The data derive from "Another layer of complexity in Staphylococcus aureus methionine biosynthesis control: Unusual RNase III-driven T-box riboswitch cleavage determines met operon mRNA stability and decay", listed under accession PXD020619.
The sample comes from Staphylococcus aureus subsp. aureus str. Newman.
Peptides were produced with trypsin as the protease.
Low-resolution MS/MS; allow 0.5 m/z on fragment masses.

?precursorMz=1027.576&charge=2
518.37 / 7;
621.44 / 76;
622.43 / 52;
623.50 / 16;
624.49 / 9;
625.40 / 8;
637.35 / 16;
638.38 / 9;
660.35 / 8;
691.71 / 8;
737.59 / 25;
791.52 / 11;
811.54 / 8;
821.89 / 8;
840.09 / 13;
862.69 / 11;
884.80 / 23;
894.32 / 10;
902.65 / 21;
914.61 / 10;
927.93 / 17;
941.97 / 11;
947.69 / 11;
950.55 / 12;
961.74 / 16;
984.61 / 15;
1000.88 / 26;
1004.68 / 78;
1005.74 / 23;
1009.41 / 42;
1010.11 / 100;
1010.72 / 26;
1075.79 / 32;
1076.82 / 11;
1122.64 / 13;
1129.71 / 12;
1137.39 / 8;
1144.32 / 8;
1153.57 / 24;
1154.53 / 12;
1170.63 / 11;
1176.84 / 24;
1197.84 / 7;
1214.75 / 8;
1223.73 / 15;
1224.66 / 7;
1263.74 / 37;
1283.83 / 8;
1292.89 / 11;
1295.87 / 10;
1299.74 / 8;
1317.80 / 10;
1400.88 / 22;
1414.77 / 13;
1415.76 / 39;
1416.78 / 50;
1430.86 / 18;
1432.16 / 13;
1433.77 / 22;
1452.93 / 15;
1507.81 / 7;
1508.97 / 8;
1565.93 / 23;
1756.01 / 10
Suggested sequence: YIVLGGGMSTAGPILIENIK(+8.01) (confidence 0.99)
Chemical formula: C87[13C]6H156N20[15N]2O27S; Monoisotopic mass: 2053.1373 Da; Cleavages seen: 11 of 19; Neutral mass: 2053.137 Da; Residues whose order the peaks leave open: Y1-V3, P13-I14, I16-K20
Assigned peaks:
* 518.37 = a5
* 624.49 = y5
* 660.35 = b7
* 737.59 = y6
* 791.52 = b8
* 840.09 = y17^2
* 947.69 = y8
* 1004.68 = y9
* 1005.74 = y9+i
* 1075.79 = y10
* 1076.82 = y10+i
* 1176.84 = y11
* 1263.74 = y12
* 1299.74 = b14-H2O
* 1317.80 = b14
* 1430.86 = b15
* 1508.97 = y15
* 1565.93 = y16